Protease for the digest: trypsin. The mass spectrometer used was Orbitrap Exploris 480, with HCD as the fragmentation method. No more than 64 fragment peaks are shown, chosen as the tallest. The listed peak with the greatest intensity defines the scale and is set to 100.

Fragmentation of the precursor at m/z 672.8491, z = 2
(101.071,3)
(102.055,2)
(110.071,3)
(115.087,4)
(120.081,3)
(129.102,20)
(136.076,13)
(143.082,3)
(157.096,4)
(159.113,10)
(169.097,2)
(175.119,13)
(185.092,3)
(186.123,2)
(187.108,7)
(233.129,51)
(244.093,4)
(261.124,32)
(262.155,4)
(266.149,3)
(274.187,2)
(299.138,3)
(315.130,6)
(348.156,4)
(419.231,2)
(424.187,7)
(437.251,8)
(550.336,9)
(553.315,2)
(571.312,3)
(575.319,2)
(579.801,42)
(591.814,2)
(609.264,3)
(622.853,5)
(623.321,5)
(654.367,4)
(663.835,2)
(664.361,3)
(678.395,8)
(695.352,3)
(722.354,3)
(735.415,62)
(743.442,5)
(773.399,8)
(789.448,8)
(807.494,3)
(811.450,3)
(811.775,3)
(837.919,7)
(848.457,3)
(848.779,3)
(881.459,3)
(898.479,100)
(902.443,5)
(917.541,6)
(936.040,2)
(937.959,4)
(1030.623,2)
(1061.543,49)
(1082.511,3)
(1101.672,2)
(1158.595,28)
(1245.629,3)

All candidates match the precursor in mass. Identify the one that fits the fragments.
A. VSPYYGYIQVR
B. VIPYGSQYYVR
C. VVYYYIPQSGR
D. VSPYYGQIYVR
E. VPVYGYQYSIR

Best fit: D
Ion matches (b and y): 11 for A, 5 for B, 4 for C, 13 for D and 3 for E.

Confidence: near certain
Annotation: 101.071 Q immonium, 136.076 Y immonium, 157.096 int. SP-28, 159.113 a2, 169.097 b2-18, 175.119 y1, 185.092 int. SP, 187.108 b2, 233.129 int. PY-28, 261.124 int. PY, 266.149 b3-18, 274.187 y2, 348.156 int. SPY, 424.187 int. PYY, 437.251 y3, 550.336 y4, 579.801 y9^2+, 609.264 int. PYYGQ, 623.321 y10^2+, 678.395 y5, 722.354 int. PYYGQI, 735.415 y6, 881.459 y7-17, 898.479 y7, 1061.543 y8, 1158.595 y9, 1245.629 y10
Probably mixed in: DQALKTLTDIAR (2+, m/z 672.88): 244.093 b2, 315.130 b3, 575.319 y5, 789.448 y7, 917.541 y8, 1030.623 y9